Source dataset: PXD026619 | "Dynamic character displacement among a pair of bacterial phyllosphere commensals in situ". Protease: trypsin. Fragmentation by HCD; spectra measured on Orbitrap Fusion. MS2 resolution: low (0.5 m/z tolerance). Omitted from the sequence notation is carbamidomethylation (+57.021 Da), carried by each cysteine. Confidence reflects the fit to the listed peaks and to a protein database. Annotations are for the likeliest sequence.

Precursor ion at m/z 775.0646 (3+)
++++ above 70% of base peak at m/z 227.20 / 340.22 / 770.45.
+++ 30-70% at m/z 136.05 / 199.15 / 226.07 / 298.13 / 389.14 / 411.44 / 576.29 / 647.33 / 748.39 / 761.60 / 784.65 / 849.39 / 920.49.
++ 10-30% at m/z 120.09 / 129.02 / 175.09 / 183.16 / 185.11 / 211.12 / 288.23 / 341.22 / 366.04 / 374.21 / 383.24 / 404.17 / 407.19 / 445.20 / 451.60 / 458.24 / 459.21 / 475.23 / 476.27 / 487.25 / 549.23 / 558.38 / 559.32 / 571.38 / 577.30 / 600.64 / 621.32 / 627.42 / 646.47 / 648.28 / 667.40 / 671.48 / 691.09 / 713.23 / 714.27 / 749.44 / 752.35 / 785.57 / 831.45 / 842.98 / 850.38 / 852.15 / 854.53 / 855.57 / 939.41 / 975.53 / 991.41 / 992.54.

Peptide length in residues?
Number of residues: 21.

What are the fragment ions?
y1 +R 175.09; y3 +ND 404.17; y4 +A 475.23; y5 +T 576.29; y6 +A 647.33; y7 +T 748.39; y8 +T 849.39; y9 +A 920.49; y10 +A 991.41; y14^2+ 770.45; y15^2+ +Y 852.15; b2 +IL 227.20; b3 +L 340.22; b4 +A 411.44; b7 +PLY 784.65; y4-NH3 458.24; y8-H2O 831.45; a2 199.15; immonium Y 136.05; y5 isotope 577.30; y6 isotope 648.28; y7 isotope 749.44; b7 isotope 785.57; y8 isotope 850.38

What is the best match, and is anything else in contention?
1. ILLAPLYPQYCAATTATANDR, almost certain, 99%